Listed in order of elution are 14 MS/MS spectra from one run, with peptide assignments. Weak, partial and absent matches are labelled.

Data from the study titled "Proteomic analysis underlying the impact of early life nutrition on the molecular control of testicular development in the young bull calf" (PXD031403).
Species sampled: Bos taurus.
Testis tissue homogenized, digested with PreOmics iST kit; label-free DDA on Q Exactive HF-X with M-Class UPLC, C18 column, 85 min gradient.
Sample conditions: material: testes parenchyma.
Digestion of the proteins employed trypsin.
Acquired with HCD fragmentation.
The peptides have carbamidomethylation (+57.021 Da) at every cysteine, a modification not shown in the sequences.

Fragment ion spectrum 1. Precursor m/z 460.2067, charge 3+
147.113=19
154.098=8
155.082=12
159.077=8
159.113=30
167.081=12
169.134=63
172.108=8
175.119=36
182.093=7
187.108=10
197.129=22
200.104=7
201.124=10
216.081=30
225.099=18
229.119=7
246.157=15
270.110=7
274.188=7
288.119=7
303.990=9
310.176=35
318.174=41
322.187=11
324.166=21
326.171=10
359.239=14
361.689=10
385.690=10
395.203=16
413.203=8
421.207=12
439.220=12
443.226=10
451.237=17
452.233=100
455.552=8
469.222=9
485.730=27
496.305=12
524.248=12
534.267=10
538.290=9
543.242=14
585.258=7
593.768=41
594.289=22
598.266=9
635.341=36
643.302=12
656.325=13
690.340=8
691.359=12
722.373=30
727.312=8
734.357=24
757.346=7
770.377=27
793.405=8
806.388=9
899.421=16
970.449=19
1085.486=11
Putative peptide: SHVAEQEEM(ox)FR
Confidence: 90%
Modifications: oxidation on M9; Calculated monoisotopic mass: 1377.5983 Da; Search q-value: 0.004; Protein match: Inter-alpha-trypsin inhibitor heavy chain H4 (ITIH4, Q3T052)
Ions assigned: 175.119 -> y1, 225.099 -> b2, 322.187 -> y2, 324.166 -> b3, 395.203 -> b4, 469.222 -> y3, 524.248 -> b5, 534.267 -> y4-CH4SO, 598.266 -> y4, 727.312 -> y5

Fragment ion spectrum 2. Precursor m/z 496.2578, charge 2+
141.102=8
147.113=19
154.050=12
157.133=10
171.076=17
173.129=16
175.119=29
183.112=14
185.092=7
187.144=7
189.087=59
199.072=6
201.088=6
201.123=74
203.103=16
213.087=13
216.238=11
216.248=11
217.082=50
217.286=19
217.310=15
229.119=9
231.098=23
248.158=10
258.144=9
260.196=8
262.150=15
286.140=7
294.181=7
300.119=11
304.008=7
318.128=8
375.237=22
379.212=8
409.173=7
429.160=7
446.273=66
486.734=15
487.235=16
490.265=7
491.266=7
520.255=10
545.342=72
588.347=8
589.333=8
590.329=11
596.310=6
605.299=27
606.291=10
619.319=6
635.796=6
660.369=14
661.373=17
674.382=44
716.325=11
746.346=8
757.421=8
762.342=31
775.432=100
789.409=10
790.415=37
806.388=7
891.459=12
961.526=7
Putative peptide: SETEVALSR
Confidence: 99%
Modifications: none; Calculated monoisotopic mass: 990.4982 Da; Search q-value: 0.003; Protein match: Microtubule-associated protein 4 (MAP4, P36225)
Ions assigned: 173.129 -> LS-CO internal, 175.119 -> y1, 183.112 -> LS-H2O internal, 189.087 -> a2, 199.072 -> b2-H2O, 201.123 -> LS internal, 203.103 -> ET-CO internal, 213.087 -> ET-H2O internal, 217.082 -> b2, 229.119 -> EV internal, 231.098 -> ET internal, 262.150 -> y2, 300.119 -> b3-H2O, 318.128 -> b3, 375.237 -> y3, 379.212 -> y7-H2O++, 429.160 -> b4-H2O, 446.273 -> y4, 545.342 -> y5, 674.382 -> y6, 757.421 -> y7-H2O, 775.432 -> y7

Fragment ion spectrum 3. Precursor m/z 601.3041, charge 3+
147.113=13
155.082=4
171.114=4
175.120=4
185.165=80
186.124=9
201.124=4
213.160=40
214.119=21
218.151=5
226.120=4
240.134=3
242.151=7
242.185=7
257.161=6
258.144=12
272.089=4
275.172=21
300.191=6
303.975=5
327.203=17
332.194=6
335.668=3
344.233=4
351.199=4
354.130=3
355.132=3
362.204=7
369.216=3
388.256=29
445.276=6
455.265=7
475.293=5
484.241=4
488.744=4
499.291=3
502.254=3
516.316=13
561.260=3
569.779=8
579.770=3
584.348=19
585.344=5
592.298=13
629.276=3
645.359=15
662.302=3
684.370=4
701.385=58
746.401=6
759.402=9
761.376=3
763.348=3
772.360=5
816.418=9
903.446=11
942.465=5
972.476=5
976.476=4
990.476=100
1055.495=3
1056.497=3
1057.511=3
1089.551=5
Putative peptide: KLPTEN(deam)GSNNTEALNAK
Confidence: 85%
Other candidates: KLPTENGSN(deam)NTEALNAK (confidence 5%)
Modifications: deamidation on N6; Calculated monoisotopic mass: 1800.8854 Da; Protein match: Myosin light chain kinase, smooth muscle (MYLK, Q28824)
Ions assigned (first sequence): 147.113 -> y1, 201.124 -> y2-NH3, 218.151 -> y2, 242.185 -> b2, 332.194 -> y3, 445.276 -> y4, 499.291 -> y5-NH3, 516.316 -> y5, 645.359 -> y6, 746.401 -> y7, 772.360 -> y15-NH3++, 942.465 -> b9, 1056.497 -> b10

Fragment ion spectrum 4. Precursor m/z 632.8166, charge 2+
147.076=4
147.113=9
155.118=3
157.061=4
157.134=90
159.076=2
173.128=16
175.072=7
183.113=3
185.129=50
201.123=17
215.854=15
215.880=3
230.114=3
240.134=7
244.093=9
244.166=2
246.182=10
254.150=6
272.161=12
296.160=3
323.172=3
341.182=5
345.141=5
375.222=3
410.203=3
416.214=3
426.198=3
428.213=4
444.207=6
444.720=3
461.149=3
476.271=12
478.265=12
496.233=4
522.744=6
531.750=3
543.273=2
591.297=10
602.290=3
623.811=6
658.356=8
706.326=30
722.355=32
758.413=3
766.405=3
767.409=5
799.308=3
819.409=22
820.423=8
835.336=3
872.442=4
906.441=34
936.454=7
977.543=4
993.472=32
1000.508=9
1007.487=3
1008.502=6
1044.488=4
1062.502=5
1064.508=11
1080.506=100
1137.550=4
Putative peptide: VTGADVPM(ox)PYAK
Confidence: 60%
Other candidates: VTGADVP(ox)MPYAK (confidence 15%); none of these (confidence 25%)
Ions assigned (first sequence): 147.113 -> y1, 173.128 -> a2, 183.113 -> b2-H2O, 201.123 -> b2, 240.134 -> b3-H2O, 416.214 -> a5, 426.198 -> b5-H2O, 444.207 -> b5, 478.265 -> y4, 543.273 -> b6, 623.811 -> precursor-H2O++, 658.356 -> y6-CH4SO, 722.355 -> y6, 820.423 -> b9-CH4SO, 936.454 -> y8, 1000.508 -> y10-CH4SO, 1007.487 -> y9, 1064.508 -> y10

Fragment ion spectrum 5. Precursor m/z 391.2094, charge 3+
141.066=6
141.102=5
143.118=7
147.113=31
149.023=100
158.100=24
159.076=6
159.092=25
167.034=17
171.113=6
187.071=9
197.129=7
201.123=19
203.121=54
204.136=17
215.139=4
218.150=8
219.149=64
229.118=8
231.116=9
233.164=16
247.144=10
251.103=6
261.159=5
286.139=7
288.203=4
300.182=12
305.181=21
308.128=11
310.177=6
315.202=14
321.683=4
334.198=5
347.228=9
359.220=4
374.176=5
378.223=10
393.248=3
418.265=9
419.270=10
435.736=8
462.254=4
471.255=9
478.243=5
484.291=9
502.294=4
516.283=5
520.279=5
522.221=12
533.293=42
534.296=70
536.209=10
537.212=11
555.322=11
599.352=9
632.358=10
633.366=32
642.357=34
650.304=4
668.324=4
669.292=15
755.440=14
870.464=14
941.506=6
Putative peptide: MVADLSAHSLK
Confidence: 99%
Modifications: none; Calculated monoisotopic mass: 1170.6067 Da; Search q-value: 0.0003; Protein match: Protein phosphatase 1 regulatory subunit 7 (PPP1R7, Q3T0W4)
Ions assigned: 147.113 -> y1, 203.121 -> a2, 231.116 -> b2, 286.139 -> VAD internal, 321.683 -> y6++, 347.228 -> y3, 378.223 -> y7++, 435.736 -> y8++, 462.254 -> y9-H2O++, 471.255 -> y9++, 484.291 -> y4, 555.322 -> y5, 642.357 -> y6, 755.440 -> y7, 870.464 -> y8, 941.506 -> y9

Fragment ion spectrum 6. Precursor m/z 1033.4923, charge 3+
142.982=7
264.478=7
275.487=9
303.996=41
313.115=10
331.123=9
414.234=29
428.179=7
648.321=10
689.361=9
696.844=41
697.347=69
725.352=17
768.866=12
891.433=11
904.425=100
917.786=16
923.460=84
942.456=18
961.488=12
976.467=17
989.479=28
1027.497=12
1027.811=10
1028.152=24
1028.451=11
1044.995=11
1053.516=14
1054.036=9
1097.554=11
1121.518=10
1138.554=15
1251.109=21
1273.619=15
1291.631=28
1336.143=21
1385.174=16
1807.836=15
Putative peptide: GDTGPP(ox)GPQGLQGLP(ox)GTSGPP(ox)GENGKPGEP(ox)GPK
Confidence: 35%
Other candidates: none of these (confidence 65%)
Ions assigned: 313.115 -> b4-H2O, 331.123 -> b4, 414.234 -> y4, 428.179 -> b5, 648.321 -> y13++, 696.844 -> y14++, 697.347 -> y7, 725.352 -> y15++, 768.866 -> y16++, 904.425 -> y19++, 942.456 -> y30+++, 989.479 -> y21++, 1027.497 -> precursor-H2O+++, 1027.811 -> precursor-NH3+++, 1028.152 -> precursor-NH3+++ isotope, 1044.995 -> y22-NH3++, 1053.516 -> y22++, 1121.518 -> b12, 1138.554 -> y24++, 1251.109 -> y26++, 1273.619 -> b14-H2O, 1291.631 -> b14, 1336.143 -> y28++, 1807.836 -> y19

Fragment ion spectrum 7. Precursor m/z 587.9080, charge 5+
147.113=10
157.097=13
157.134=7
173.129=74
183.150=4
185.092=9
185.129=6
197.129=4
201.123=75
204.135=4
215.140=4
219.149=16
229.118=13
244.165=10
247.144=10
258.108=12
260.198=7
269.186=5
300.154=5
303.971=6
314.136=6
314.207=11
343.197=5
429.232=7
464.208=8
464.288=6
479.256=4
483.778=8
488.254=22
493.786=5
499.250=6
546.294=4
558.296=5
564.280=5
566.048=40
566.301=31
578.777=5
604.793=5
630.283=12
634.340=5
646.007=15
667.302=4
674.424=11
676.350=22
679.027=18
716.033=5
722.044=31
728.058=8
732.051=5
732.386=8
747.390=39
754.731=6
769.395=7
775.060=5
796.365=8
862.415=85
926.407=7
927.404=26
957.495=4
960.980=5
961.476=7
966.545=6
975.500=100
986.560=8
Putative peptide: AADLQLEM(ox)TQEPHKKPDPSQPLLFGK with an M+1 precursor
Confidence: 40%
Other candidates: AADLQLEMTQEP(ox)HKKPDPSQPLLFGK with an M+1 precursor (confidence 10%); AADLQLEMTQEPHKKP(ox)DPSQPLLFGK with an M+1 precursor (confidence 10%); none of these (confidence 40%)
Ions assigned (first sequence): 147.113 -> y1, 204.135 -> y2, 258.108 -> b3, 464.288 -> y4, 493.786 -> y9++, 499.250 -> b5, 674.424 -> y6, 732.051 -> y19+++, 732.386 -> y19+++ isotope, 775.060 -> y20+++, 796.365 -> b14-NH3++, 986.560 -> y9

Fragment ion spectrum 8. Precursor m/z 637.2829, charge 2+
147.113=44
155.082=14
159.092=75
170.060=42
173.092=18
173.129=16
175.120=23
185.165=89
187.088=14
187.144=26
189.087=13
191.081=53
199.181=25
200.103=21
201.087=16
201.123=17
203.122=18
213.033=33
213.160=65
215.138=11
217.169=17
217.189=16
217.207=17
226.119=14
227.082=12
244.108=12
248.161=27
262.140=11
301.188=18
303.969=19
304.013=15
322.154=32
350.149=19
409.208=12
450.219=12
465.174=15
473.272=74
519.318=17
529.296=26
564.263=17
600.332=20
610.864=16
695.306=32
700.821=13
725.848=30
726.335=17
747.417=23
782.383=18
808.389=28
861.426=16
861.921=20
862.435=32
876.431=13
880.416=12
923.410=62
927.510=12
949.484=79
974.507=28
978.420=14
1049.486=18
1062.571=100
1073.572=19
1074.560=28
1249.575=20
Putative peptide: YWDIMNSSEK with an M+1 precursor
Confidence: 99%
Modifications: none; Calculated monoisotopic mass: 1271.5492 Da; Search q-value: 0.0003; Protein match: Nucleolar GTP-binding protein 1 (GTPBP4, A0AAA9T915)
Ions assigned: 147.113 -> y1, 159.092 -> imm W, 322.154 -> a2, 350.149 -> b2, 450.219 -> y4, 465.174 -> b3, 564.263 -> y5, 695.306 -> y6, 808.389 -> y7, 923.410 -> y8

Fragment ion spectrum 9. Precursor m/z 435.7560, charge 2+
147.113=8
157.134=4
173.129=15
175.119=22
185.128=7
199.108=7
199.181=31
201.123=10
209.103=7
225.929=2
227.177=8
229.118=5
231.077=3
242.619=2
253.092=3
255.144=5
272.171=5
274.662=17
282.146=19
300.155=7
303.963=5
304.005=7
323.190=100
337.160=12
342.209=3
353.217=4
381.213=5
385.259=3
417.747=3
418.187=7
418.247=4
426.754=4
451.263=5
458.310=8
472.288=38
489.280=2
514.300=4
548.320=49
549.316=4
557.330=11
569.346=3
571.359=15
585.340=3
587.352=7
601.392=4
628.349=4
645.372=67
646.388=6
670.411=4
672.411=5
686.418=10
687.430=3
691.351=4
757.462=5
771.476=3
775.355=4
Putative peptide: LADVSLPR
Confidence: 99%
Modifications: none; Calculated monoisotopic mass: 869.4971 Da; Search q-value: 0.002; Protein match: Dystonin (DST, A0AAA9SCC2)
Ions assigned: 157.134 -> a2, 175.119 -> y1, 185.128 -> b2, 255.144 -> y2-NH3, 272.171 -> y2, 282.146 -> b3-H2O, 300.155 -> b3, 381.213 -> b4-H2O, 385.259 -> y3, 426.754 -> precursor-H2O++, 472.288 -> y4, 571.359 -> y5

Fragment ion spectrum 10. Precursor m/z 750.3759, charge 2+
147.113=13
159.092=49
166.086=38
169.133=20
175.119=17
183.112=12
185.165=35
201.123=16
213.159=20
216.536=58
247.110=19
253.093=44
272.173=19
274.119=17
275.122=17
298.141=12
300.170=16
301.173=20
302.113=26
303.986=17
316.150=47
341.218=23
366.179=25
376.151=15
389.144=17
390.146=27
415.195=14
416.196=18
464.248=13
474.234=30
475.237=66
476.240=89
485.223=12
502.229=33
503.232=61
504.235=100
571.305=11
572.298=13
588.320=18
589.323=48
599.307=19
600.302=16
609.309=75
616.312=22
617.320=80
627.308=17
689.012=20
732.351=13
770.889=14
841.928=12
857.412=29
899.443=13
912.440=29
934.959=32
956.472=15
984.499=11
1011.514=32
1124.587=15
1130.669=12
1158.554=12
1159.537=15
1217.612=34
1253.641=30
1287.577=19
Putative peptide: VM(ox)ELVDAVYGPYK
Confidence: 85%
Other candidates: none of these (confidence 15%)
Modifications: oxidation on M2; Calculated monoisotopic mass: 1498.7378 Da; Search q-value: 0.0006; Protein match: Conserved oligomeric Golgi complex subunit 7 (COG7, A2VDR8)
Ions assigned: 147.113 -> y1, 183.112 -> b2-CH4SO, 247.110 -> b2, 376.151 -> b3, 464.248 -> y4, 627.308 -> y5, 912.440 -> y8, 1011.514 -> y9, 1124.587 -> y10, 1253.641 -> y11

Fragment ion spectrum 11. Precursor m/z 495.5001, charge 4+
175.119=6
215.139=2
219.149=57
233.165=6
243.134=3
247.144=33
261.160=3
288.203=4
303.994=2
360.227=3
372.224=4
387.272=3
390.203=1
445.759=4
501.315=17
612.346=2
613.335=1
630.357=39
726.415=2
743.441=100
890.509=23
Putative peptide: DVICFHAEDFLEVVQR with an M+2 precursor
Confidence: 90%
Modifications: only the fixed ones; Calculated monoisotopic mass: 1975.9462 Da; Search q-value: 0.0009; Protein match: Round spermatid basic protein 1 like (RSBN1L, F1MQD6)
Ions assigned: 175.119 -> y1, 215.139 -> LE-CO internal, 233.165 -> FL-CO internal, 243.134 -> LE internal, 261.160 -> FL internal, 372.224 -> y6++, 390.203 -> FLE internal, 445.759 -> y7++, 501.315 -> y4, 612.346 -> y5-H2O, 613.335 -> y5-NH3, 630.357 -> y5, 726.415 -> y6-NH3, 743.441 -> y6, 890.509 -> y7

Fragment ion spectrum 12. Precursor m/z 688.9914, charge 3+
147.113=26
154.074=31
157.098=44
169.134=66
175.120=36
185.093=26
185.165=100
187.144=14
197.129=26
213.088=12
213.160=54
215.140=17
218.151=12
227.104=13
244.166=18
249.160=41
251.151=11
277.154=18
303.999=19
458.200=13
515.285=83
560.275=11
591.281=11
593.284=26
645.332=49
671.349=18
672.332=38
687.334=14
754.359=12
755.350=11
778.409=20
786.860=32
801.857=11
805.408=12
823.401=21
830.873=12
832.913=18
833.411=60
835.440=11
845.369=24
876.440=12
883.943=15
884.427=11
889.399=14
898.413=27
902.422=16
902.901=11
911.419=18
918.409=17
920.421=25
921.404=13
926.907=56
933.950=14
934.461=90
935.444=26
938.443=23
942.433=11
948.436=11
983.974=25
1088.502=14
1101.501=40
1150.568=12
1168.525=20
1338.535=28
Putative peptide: VLYSSEAFPTNFGDPEAAK and a sodium ion in place of a proton (+21.982 Da), position not fixed by the fragments
Confidence: 40%
Other candidates: none of these (confidence 60%)
Ions assigned: 147.113 -> y1, 185.165 -> a2, 213.160 -> b2, 218.151 -> y2, 515.285 -> y5, 687.334 -> y7, 801.857 -> y15++, 845.369 -> y16++, 926.907 -> y17++, 948.436 -> y9

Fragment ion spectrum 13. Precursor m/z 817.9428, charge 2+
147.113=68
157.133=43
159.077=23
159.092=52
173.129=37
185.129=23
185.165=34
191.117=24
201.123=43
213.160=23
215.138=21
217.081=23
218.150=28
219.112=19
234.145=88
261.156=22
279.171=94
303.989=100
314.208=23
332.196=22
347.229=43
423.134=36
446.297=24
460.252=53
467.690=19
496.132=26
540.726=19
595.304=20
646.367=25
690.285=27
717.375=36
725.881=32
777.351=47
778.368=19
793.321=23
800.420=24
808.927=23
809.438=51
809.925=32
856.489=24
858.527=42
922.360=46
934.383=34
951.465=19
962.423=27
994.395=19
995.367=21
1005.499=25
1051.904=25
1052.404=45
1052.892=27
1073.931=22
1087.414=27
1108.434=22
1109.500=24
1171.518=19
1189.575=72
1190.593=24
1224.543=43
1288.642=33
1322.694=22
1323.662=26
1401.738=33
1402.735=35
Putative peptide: AIQNVNDGILEVLSK and a sodium ion in place of a proton (+21.982 Da), position not fixed by the fragments
Confidence: 90%
Ions assigned: 147.113 -> y1, 157.133 -> a2, 185.129 -> b2, 234.145 -> y2, 347.229 -> y3, 446.297 -> y4, 725.881 -> y13++, 777.351 -> b7, 808.927 -> precursor-H2O++, 858.527 -> y8, 1189.575 -> b11, 1288.642 -> b12, 1322.694 -> y12, 1401.738 -> b13, 1402.735 -> b13 isotope

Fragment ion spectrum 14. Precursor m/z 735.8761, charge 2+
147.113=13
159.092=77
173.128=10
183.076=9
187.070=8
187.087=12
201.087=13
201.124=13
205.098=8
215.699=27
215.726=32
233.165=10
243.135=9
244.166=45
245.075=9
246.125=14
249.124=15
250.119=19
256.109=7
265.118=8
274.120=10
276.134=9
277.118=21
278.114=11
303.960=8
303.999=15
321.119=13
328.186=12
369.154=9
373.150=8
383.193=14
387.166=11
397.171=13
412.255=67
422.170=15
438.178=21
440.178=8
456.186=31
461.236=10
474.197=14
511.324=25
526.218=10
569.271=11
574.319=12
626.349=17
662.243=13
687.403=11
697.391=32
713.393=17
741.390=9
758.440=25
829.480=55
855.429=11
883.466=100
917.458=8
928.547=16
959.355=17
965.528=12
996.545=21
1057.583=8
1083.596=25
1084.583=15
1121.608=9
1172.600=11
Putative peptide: EAWSIWADVPAPK with an M+1 precursor
Confidence: 99%
Modifications: none; Calculated monoisotopic mass: 1468.7351 Da; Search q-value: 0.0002; Protein match: Alpha-aminoadipic semialdehyde dehydrogenase (ALDH7A1, Q2KJC9)
Ions assigned: 147.113 -> y1, 159.092 -> imm W, 173.128 -> SI-CO internal, 183.076 -> b2-H2O, 187.070 -> AD internal, 201.087 -> b2, 201.124 -> SI internal, 244.166 -> y2, 246.125 -> WS-CO internal, 256.109 -> WS-H2O internal, 274.120 -> WS internal, 369.154 -> b3-H2O, 373.150 -> WAD internal, 383.193 -> ADVP internal, 387.166 -> b3, 412.255 -> y4, 456.186 -> b4-H2O, 474.197 -> b4, 511.324 -> y5, 569.271 -> b5-H2O, 626.349 -> y6, 697.391 -> y7, 883.466 -> y8, 996.545 -> y9